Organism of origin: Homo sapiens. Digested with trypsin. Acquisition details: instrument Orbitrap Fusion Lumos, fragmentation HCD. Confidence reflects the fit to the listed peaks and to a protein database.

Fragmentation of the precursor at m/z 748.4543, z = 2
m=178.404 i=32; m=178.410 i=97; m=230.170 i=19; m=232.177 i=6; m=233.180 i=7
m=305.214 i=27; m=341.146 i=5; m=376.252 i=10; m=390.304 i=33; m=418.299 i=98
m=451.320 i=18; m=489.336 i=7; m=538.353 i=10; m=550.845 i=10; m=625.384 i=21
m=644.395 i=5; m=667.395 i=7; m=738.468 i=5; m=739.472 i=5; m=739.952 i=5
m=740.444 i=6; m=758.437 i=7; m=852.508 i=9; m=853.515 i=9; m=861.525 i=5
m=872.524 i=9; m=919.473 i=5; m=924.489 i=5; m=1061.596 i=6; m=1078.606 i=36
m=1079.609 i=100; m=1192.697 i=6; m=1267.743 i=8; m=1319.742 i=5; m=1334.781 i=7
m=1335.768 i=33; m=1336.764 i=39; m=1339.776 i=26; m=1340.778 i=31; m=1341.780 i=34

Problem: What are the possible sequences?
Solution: (tmtpro)-LPENLSSK(tmtpro) - high

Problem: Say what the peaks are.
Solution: 305.214 = tag ion; 341.146 = internal PEN; 390.304 = a1; 418.299 = b1; 451.320 = y1; 538.353 = y2; 625.384 = y3; 644.395 = b3; 738.468 = y4; 758.437 = b4; 852.508 = y5; 853.515 = b5-18; 1078.606 = y7

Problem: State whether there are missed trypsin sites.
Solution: Zero missed sites.

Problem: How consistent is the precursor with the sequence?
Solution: m/z calculated: 748.4524. Resulting error: +2.5 ppm.

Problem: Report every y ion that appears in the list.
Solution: y1, y2, y3, y4, y5 and y7.